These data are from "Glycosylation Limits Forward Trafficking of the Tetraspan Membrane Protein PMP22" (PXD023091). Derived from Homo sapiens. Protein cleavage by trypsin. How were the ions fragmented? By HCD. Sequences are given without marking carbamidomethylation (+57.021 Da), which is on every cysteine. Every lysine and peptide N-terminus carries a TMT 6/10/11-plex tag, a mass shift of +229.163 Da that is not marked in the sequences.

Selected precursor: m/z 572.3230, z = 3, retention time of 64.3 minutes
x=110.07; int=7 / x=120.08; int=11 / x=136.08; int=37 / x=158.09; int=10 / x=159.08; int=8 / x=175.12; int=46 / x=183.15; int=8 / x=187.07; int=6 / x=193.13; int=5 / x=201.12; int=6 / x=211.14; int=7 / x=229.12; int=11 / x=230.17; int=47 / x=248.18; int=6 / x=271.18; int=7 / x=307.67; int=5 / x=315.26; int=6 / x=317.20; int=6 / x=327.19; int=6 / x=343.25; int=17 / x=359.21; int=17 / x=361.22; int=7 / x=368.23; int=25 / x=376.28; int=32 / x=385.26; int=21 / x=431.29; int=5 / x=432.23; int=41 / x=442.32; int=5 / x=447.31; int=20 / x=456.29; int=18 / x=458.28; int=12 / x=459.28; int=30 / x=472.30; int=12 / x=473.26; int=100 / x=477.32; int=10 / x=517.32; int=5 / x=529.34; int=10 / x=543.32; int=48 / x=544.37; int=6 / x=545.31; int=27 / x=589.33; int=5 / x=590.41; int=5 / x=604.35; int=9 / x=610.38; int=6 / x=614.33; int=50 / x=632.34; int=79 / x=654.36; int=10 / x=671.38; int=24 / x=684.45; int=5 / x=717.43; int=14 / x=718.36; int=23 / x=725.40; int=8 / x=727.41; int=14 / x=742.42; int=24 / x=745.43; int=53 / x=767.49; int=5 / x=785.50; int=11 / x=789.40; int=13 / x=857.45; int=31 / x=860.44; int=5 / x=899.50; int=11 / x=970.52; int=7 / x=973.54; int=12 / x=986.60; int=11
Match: SDISLLDAQSAPLR (confident)
Mods: only the fixed ones
Elemental formula: C71[13C]4H128N19[15N]O25
Calculated monoisotopic mass: 1713.9464 Da
Precursor mass error: +0.4 ppm
Backbone bonds with an ion: 12 of 13
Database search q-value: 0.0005
Source protein: Beta-lactoglobulin (LGB, P02754)
Protein positions: 43-56
Observed mass: 1713.947 Da
Cleavage: one end was not made by the enzyme
Order not shown by the fragments: P12-L13
Fragment ions: y_1-NH3 at 158.09 | int. SA at 159.08 | y_1 at 175.12 | int. PL-CO at 183.15 | int. DA at 187.07 | y_3^2+ at 193.13 | int. IS at 201.12 | int. PL at 211.14 | int. DI at 229.12 | whole tag at 230.17 | y_2-NH3 at 271.18 | b_1 at 317.20 | y_6-H2O^2+ at 327.19 | y_3-NH3 at 368.23 | y_3 at 385.26 | b_2 at 432.23 | y_4 at 456.29 | a_3 at 517.32 | y_5 at 543.32 | b_3 at 545.31 | a_4 at 604.35 | b_4-H2O at 614.33 | b_4 at 632.34 | y_6-NH3 at 654.36 | y_6 at 671.38 | a_5 at 717.43 | y_7-NH3 at 725.40 | b_5-H2O at 727.41 | y_7 at 742.42 | b_5 at 745.43 | y_8 at 857.45 | y_9 at 970.52 | b_7 at 973.54